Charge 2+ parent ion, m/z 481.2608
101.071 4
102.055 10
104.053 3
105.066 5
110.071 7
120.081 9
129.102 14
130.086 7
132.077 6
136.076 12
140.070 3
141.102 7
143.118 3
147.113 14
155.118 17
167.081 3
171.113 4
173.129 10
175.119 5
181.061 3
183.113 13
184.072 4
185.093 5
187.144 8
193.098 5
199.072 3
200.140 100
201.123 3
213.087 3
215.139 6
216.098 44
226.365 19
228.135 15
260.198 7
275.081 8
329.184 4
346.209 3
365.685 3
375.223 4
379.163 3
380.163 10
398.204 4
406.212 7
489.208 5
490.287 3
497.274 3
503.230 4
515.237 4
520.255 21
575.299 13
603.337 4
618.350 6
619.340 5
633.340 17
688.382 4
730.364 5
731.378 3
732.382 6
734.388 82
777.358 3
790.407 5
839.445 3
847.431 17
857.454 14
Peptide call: NITINC(cam)VK
Estimated probability: 0.99
Mods: carbamidomethylation on C6 | Elemental formula: C40H72N12O13S | Calculated monoisotopic mass: 960.5063 Da | Cleavages seen: 5 of 7 | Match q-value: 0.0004 | Protein: E3 ubiquitin-protein ligase MYCBP2 (MYCBP2, O75592) | Residues: 3781-3788 | Organism: Homo sapiens | Residues whose order the peaks leave open: N1-I2, C6-V7
Assignments: 147.113: y1, 406.212: y3, 520.255: y4, 633.340: y5, 734.388: y6, 228.135: b2, 329.184: b3, 129.102: y1-H2O, 130.086: y1-NH3, 503.230: y4-NH3, 200.140: a2, 187.144: internal IT-CO, 215.139: internal IT, 275.081: internal NC(cam)

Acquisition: Sampled organism(s): Homo sapiens. Sample conditions: strain: MCF7; material: cells; extract: pan-14-3-3 immunoprecipitation. The protein sample was treated with trypsin for digestion. Which instrument and fragmentation? Orbitrap Exploris 480 and HCD.